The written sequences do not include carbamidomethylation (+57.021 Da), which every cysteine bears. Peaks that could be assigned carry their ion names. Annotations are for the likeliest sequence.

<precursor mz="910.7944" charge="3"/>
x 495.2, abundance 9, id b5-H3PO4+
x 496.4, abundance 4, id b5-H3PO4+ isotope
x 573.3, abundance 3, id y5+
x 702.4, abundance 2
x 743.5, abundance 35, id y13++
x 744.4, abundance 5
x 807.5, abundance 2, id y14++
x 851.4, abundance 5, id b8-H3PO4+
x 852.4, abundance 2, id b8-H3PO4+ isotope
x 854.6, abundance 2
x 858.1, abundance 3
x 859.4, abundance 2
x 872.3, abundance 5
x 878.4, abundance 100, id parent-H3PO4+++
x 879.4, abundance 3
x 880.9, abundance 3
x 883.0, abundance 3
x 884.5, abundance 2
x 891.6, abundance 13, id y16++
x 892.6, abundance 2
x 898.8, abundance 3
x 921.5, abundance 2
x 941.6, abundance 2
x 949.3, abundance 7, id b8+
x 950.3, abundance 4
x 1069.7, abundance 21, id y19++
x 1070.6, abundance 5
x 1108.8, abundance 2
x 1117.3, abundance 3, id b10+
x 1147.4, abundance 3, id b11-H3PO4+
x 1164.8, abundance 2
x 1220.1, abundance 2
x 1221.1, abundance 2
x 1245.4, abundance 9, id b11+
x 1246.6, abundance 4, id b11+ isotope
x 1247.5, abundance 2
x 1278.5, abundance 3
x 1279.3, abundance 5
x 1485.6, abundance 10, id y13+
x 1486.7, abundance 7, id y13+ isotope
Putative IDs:
- VGRLS(+79.97)PCVPAKPPLAEFEEGLLDR (confidence 90%)
Precursor mass error: +0.1 ppm | Bonds covered: 5 of 23 | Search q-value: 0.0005 | Measured neutral mass: 2729.361 Da | Order not shown by the fragments: V1-S5, P6-V8, P9-A10, P12-E19, G20-R24

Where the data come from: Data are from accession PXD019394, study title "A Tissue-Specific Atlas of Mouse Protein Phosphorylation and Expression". This one is from Mus musculus. Sample conditions: run type: fraction series; material: testis; extract: phosphopeptides, SCX-IMAC enrichment; fraction: 10. Proteins were subjected to digestion with trypsin. How were the spectra acquired? On LTQ Orbitrap, using CID. Low-resolution MS/MS; allow 0.5 m/z on fragment masses.